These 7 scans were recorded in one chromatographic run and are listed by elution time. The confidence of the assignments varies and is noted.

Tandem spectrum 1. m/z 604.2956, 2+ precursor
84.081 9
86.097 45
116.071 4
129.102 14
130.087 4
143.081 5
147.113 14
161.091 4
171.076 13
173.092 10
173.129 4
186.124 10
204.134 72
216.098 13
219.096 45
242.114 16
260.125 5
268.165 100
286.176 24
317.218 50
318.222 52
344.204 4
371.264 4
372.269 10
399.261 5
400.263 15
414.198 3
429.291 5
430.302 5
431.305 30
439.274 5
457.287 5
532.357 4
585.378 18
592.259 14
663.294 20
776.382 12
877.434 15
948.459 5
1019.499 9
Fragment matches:
- y1 +K, 147.113
- y5, 592.259
- y6 +A, 663.294
- y7 +I, 776.382
- y8 +T, 877.434
- y9 +A, 948.459
- y10 +A, 1019.499
- b3 +STA, 260.125
- y1-H2O, 129.102
- y1-NH3, 130.087
- b2-H2O, 171.076
- b3-H2O, 242.114
- b5-H2O, 414.198
- a2, 161.091
- internal ATI-H2O, 268.165
- internal ATI, 286.176
- imm(K-NH3), 84.081
- imm(L/I), 86.097
Leading candidate: STAATIASQDDK (99%)
Intensity explained: 47%
Cleavages seen: 7 of 11
Termini: one end was not made by the enzyme

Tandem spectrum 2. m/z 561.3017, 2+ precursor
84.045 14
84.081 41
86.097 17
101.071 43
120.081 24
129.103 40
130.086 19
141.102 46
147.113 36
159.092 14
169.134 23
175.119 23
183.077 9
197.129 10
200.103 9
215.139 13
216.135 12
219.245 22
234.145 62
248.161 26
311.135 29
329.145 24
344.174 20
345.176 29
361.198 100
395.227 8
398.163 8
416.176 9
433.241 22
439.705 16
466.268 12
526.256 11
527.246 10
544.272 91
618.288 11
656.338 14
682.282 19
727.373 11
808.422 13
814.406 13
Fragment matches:
- y1 +K, 147.113
- y2 +T, 248.161
- y3 +F, 395.227
- y4 +A, 466.268
- y7 +NLD, 808.422
- b5, 656.338
- b6 +A, 727.373
- y1-H2O, 129.103
- y1-NH3, 130.086
- imm(Q-NH3), 84.045
- imm(K-NH3), 84.081
- imm(L/I), 86.097
- imm(Q), 101.071
- imm(F), 120.081
Leading candidate: K[+57.0215]QNLDAFTK (65%)

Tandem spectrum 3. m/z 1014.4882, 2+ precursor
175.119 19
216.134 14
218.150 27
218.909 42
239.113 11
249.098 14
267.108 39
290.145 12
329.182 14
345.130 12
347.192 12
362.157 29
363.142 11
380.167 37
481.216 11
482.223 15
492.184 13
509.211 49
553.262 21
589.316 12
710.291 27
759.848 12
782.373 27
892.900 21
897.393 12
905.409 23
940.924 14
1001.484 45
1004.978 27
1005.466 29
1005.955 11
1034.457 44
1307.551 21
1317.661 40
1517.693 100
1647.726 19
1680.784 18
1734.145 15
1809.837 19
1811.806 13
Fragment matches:
- y2 +AK, 218.150
- y3 +E, 347.192
- y5 +LE, 589.316
- y12, 1317.661
- y16, 1811.806
- b2 +SK, 216.134
- b6, 710.291
- b15, 1680.784
- b16++ +E, 905.409
- b17++ +A, 940.924
- y3-H2O, 329.182
- p-H2O++, 1004.978
- p-NH3++, 1005.466
Leading candidate: SKYESDGVARSEELEEAK with an M+1 precursor (85%)
Intensity explained: 28%
Cleavages seen: 6 of 17

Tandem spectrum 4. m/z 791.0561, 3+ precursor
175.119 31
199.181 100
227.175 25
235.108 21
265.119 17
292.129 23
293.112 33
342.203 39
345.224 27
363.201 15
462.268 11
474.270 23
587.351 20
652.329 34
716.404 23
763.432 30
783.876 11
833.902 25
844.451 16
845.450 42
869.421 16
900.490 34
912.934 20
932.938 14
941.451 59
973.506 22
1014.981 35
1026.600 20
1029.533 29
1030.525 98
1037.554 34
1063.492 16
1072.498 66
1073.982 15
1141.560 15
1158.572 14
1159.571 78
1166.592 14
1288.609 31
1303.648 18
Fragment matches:
- y1 +R, 175.119
- y3 +ST, 363.201
- y4 +V, 462.268
- y7 +STI, 763.432
- y8 +H, 900.490
- y9 +H, 1037.554
- y10 +E, 1166.592
- y11 +H, 1303.648
- y11++, 652.329
- y14++ +TFD, 833.902
- y15++ +A, 869.421
- y16++ +S, 912.934
- y17++ +G, 941.451
- y18++ +F, 1014.981
- y19++ +D, 1072.498
- b2 +LI, 227.175
- b3 +D, 342.203
- y17-NH3++, 932.938
- y19-H2O++, 1063.492
- a2, 199.181
- internal FGS, 292.129
Leading candidate: LIDFGSATFDHEHHSTIVSTR with an M+1 precursor (99%)
Intensity explained: 54%
Cleavages seen: 14 of 20

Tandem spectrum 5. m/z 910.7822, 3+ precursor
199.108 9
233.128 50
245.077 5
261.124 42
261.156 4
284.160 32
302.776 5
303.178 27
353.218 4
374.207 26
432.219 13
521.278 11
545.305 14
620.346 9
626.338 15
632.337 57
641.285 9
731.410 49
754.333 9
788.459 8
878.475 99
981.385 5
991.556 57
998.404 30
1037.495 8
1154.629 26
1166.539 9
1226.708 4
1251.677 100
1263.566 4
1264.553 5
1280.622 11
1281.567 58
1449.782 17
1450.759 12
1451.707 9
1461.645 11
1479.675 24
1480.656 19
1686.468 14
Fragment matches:
- y2 +QR, 303.178
- y3 +E, 432.219
- y4 +L, 545.305
- y5 +S, 632.337
- y6 +V, 731.410
- y7 +F, 878.475
- y8 +L, 991.556
- y9 +Y, 1154.629
- y10 +P, 1251.677
- y10++, 626.338
- y12 +PT, 1449.782
- b2 +PK[+58.0055], 284.160
- b9, 1037.495
- b10 +E, 1166.539
- b11 +D, 1281.567
- b11++, 641.285
- b13 +PT, 1479.675
- b11-H2O, 1263.566
- b11-NH3, 1264.553
- b13-H2O, 1461.645
- a3, 353.218
- internal PT, 199.108
- internal PY-CO, 233.128
- internal ED, 245.077
- internal PY, 261.124
- internal PYL, 374.207
- internal PYLF, 521.278
- internal PYLFV, 620.346
Leading candidate: PK[+58.0055]PVANQEDEDPTPYLFVSLEQR (70%)

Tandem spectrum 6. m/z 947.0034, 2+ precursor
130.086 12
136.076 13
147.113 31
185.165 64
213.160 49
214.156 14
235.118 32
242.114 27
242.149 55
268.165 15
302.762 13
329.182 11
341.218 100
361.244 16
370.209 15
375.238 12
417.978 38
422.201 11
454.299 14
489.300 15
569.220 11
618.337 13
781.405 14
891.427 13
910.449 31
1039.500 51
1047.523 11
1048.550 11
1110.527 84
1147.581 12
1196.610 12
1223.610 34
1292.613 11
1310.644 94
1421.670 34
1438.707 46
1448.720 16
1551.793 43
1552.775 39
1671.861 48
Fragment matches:
- y1 +K, 147.113
- y3 +TL, 361.244
- y4 +Q, 489.300
- y5 +E, 618.337
- y6 +Y, 781.405
- y7 +E, 910.449
- y8 +E, 1039.500
- y9 +A, 1110.527
- y10 +L, 1223.610
- y11 +S, 1310.644
- y12 +Q, 1438.707
- y13 +L, 1551.793
- b2 +VL, 213.160
- b3 +Q, 341.218
- b4 +L, 454.299
- y1-NH3, 130.086
- y12-NH3, 1421.670
- a2, 185.165
- internal LQ-CO, 214.156
- internal LQ, 242.149
- internal LQS, 329.182
- internal QLQ, 370.209
- imm(Y), 136.076
Leading candidate: VLQLQSLAEEYEQTLK with an M+1 precursor (99%)
Intensity explained: 72%
Cleavages seen: 13 of 15

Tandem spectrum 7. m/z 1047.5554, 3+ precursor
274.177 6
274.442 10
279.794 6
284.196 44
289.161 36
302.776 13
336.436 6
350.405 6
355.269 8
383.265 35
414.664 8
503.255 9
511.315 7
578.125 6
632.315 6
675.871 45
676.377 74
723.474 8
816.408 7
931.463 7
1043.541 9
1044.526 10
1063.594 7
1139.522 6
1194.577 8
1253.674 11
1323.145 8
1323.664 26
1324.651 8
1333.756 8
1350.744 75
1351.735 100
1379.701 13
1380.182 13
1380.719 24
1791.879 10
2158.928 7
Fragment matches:
- y2 +NR, 289.161
- y4 +VD, 503.255
- y7 +ALE, 816.408
- y9 +LN, 1043.541
- y11 +PI, 1253.674
- y12 +P, 1350.744
- y12++, 675.871
- y24++, 1323.145
- y25++ +I, 1379.701
- b3 +IVA, 284.196
- b4 +V, 383.265
- b8, 723.474
- b13, 1333.756
- a4, 355.269
Leading candidate: IVAVIGAVVDVQFDDNLPPILNALEVDNR with a sodium ion in place of a proton (+21.982 Da) (unlocalised) (40%)

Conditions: Derived from Drosophila melanogaster. Protease: trypsin. Instrument used: Q Exactive HF. Fragmentation used: HCD.